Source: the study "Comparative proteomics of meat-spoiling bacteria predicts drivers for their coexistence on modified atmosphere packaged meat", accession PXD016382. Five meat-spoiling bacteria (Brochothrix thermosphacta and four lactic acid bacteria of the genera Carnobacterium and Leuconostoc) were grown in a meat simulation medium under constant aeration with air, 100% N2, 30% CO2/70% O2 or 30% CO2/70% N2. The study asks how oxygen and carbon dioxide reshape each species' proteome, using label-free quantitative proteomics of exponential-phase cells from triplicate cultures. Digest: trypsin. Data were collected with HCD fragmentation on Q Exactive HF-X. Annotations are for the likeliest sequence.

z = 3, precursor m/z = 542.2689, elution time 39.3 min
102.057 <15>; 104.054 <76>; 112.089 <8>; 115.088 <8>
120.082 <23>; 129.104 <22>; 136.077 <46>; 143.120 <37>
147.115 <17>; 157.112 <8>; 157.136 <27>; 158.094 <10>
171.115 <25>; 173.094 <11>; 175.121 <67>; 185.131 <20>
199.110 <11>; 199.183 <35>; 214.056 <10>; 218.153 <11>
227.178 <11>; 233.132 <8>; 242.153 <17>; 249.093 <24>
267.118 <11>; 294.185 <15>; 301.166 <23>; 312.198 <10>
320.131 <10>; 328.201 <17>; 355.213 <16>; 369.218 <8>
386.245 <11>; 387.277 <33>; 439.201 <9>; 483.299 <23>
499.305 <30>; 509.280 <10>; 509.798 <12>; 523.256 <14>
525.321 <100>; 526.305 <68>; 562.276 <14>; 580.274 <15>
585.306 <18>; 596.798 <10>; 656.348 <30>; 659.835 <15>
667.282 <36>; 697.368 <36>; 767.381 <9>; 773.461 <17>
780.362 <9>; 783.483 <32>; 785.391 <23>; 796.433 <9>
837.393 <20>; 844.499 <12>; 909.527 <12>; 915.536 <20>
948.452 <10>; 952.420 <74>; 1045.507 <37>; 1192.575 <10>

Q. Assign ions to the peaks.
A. 147.115 y(1) +K; 218.153 y(2) +A; 355.213 y(3) +H; 585.306 y(5) +TE; 656.348 y(6) +A; 785.391 y(7) +E; 948.452 y(8) +Y; 1045.507 y(9) +P; 523.256 y(9)^2+; 1192.575 y(10) +F; 596.798 y(10)^2+; 185.131 b(2) +IA; 129.104 y(1)-H2O; 767.381 y(7)-H2O; 369.218 b(4)-CH4SO; 562.276 b(5)-H2O; 157.136 a(2); 320.131 int. ATM(+15.99); 439.201 int. ATEH; 102.057 E immonium; 104.054 M immonium; 120.082 F immonium; 136.077 Y immonium

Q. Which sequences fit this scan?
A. {"IATM(+15.99)FPYEATEHAK": "confident, 99%"}

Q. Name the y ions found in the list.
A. y1, y2, y3, y5, y6, y7, y8, y9 and y10.

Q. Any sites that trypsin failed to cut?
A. Count: 0.

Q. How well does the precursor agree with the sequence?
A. m/z (calc) = 542.2607; error = +15.1 ppm.